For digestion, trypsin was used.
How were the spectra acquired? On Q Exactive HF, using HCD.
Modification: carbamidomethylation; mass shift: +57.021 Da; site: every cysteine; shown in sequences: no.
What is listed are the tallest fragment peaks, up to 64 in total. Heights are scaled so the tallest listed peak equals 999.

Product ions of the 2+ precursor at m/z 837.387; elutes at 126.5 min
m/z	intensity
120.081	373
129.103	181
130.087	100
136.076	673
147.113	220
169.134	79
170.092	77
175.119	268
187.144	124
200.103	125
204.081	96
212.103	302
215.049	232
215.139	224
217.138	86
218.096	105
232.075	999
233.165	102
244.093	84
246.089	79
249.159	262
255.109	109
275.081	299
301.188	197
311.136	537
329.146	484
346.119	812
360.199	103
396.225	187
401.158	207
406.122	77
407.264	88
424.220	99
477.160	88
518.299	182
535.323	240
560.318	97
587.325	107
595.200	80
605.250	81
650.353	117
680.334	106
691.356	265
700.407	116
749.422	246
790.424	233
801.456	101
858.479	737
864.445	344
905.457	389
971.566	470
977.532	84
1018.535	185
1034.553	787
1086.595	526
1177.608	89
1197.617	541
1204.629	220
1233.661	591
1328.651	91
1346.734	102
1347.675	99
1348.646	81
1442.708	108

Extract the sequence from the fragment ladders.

The precursor at m/z 837.387, charge 2+, has a neutral mass of 1672.759 Da.

y-ion series, C-terminus onward, starting at 19.018 (water plus a proton):
y1 147.113: +128.095 = K
y3 407.264: +260.151 = possibly F + L/I (order not shown)
y4 535.323: +128.059 = Q
y5 650.353: +115.030 = D
y6 749.422: +99.069 = V
y7 864.445: +115.023 = D
y8 977.532: +113.087 = L/I
y9 1034.553: +57.021 = G
y10 1197.617: +163.064 = Y
y11 1328.651: +131.034 = M
y12 1442.708: +114.057 = N
Last y -> MH+ (whole peptide): 231.06 = possibly A + C(+57.02) (order not shown)

From a start of one proton (1.007), the b ions read from the N-terminal end:
b2 232.075: +231.068 = possibly A + C(+57.02) (order not shown)
b3 346.119: +114.044 = N
b4 477.160: +131.041 = M

Sequence with mass gaps: <gap 231.068>NMYGLDVDQ<gap 260.151>K. Leu and Ile weigh the same, so both are written L.

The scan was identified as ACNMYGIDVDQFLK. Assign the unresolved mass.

AC[+57.0215] accounts for the 231.068 gap (calc. 231.068).
FL accounts for the 260.151 gap (calc. 260.152).
Whole peptide: calculated 1672.759 Da, measured 1672.759.

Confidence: high
What each peak is: 147.11 is y1 +K, 407.26 is y3 +FL, 535.32 is y4 +Q, 650.35 is y5 +D, 749.42 is y6 +V, 864.45 is y7 +D, 977.53 is y8 +I, 1034.55 is y9 +G, 1197.62 is y10 +Y, 1328.65 is y11 +M, 1442.71 is y12 +N, 232.08 is b2 +AC, 346.12 is b3 +N, 477.16 is b4 +M, 129.10 is y1-H2O, 130.09 is y1-NH3, 518.30 is y4-NH3, 424.22 is y7-NH3^2, 204.08 is a2, 218.10 is internal-NM-CO, 244.09 is internal-DQ, 246.09 is internal-NM, 275.08 is internal-CN, 406.12 is internal-CNM, 120.08 is imm. F, 136.08 is imm. Y